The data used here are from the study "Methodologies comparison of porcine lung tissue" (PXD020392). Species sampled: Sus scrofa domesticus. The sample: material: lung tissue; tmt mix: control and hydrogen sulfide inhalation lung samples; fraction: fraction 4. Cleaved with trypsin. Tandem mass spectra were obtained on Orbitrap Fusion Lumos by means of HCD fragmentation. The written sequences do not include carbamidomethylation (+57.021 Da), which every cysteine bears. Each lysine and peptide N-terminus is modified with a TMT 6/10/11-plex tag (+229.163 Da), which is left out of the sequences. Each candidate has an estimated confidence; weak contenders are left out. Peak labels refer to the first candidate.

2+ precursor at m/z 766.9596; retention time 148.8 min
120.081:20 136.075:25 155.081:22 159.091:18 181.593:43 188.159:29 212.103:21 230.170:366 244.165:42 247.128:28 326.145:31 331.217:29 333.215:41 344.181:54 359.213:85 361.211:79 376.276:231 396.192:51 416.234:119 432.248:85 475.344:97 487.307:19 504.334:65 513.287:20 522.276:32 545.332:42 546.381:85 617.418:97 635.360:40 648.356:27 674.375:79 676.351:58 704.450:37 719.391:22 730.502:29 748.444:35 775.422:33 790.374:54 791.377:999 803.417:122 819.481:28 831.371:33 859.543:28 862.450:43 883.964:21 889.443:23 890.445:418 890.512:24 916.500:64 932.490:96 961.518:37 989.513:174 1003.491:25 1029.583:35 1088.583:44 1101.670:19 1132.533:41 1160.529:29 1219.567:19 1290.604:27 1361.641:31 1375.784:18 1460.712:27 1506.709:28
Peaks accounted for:
230.170  intact tag
333.215  a1
361.211  b1
376.276  y1
432.248  b2
487.307  y2-NH3
504.334  y2
545.332  b3
617.418  y3
674.375  b4
730.502  y4
775.422  a5
803.417  b5
859.543  y5
916.500  b6
1029.583  b7
1101.670  y7
Interpretation: MALEELLQK (firm, 99%)
PTMs: only the fixed ones; Monoisotopic mass: 1531.9049 Da; Mass error: -0.2 ppm; Intensity explained: 30%; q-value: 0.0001; Measured neutral mass: 1531.905 Da; Residues whose order the peaks leave open: none